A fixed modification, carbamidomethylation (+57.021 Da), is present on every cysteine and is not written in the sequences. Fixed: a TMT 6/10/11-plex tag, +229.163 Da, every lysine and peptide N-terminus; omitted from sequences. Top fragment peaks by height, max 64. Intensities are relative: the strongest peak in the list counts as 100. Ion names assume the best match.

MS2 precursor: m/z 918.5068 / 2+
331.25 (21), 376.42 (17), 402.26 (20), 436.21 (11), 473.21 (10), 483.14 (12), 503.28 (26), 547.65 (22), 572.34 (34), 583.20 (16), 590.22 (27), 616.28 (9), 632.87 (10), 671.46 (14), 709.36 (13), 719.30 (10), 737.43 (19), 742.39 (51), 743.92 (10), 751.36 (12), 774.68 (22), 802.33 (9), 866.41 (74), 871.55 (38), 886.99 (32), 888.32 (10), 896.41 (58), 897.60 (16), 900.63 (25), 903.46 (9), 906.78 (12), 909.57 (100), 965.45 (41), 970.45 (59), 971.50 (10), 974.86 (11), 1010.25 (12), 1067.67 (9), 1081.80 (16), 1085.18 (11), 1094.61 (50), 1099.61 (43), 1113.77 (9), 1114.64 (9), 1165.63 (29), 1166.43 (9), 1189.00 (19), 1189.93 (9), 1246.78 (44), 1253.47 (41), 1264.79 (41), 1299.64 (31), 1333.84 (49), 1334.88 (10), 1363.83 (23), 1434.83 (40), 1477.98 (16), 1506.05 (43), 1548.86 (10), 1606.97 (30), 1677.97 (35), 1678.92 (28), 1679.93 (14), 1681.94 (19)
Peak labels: b1 (331.25) | b2 (402.26) | y8++ (436.21) | y4 (473.21) | b3 (503.28) | y5 (572.34) | b4 (590.22) | y6 (671.46) | a5 (709.36) | b5-H2O (719.30) | b5 (737.43) | y7 (742.39) | b6 (866.41) | y8 (871.55) | parent-H2O++ (909.57) | b7 (965.45) | y9 (970.45) | y9 isotope (971.50) | b8 (1094.61) | y10 (1099.61) | b9 (1165.63) | y11 (1246.78) | b10 (1264.79) | y12 (1333.84) | y12 isotope (1334.88) | b11 (1363.83) | y13 (1434.83) | b12 (1477.98) | y14 (1506.05) | b13 (1548.86)
Rank 1: TATSFEVEAVVNALR [secure]
Mods: only the fixed ones | Calculated monoisotopic mass: 1834.9992 Da | Intensity explained: 62% | Cleavages seen: 13 of 14 | Protein: ABC3 transporter permease C-terminal domain-containing protein (PAPYR_3178, A0ABQ8UQ25) | Location: 952-966 | Organism: Paratrimastix pyriformis | Stretches of unproven order: L14-R15

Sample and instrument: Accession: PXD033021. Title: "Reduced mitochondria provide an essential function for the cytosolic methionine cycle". Sample source (organism): Paratrimastix pyriformis. Sample conditions: material: cells; tmt channels: differential centrifugation subcellular fractions (LOPIT). Peptides were generated by digestion with trypsin. The measurements used Orbitrap Fusion as the mass spectrometer and CID for fragmentation. Low-resolution MS/MS; allow 0.5 m/z on fragment masses.